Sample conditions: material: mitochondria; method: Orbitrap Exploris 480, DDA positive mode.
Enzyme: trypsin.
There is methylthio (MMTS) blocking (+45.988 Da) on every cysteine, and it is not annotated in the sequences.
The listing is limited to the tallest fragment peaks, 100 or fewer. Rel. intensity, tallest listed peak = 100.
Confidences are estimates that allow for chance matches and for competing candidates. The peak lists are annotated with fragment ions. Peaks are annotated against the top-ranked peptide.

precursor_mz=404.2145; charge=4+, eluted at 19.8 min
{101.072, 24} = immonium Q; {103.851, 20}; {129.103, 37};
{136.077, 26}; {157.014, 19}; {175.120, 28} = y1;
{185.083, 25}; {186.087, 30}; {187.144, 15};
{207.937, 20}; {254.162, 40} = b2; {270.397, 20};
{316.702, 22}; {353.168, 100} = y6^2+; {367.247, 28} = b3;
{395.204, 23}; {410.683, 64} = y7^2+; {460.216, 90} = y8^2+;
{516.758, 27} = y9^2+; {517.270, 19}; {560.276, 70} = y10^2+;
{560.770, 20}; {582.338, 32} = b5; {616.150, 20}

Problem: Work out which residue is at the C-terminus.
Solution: Arginine (R).

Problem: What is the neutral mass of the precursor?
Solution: In daltons, 1612.829, from (m/z − 1.00728) × 4.

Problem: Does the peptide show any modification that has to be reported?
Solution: Nope.

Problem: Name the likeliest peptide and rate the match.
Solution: RPLQSLVDSGDRDR (99%)

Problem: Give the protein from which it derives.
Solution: t-SNARE VTI1 (VTI1, Q04338), residues 89 to 102.

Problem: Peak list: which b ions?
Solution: b2, b3 and b5.

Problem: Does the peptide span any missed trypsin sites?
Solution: Number missed: 1, directly after R12.

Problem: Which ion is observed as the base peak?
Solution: m/z 353.168 corresponds to y6^2+, i.e. the last 6 residues (SGDRDR), charge 2+.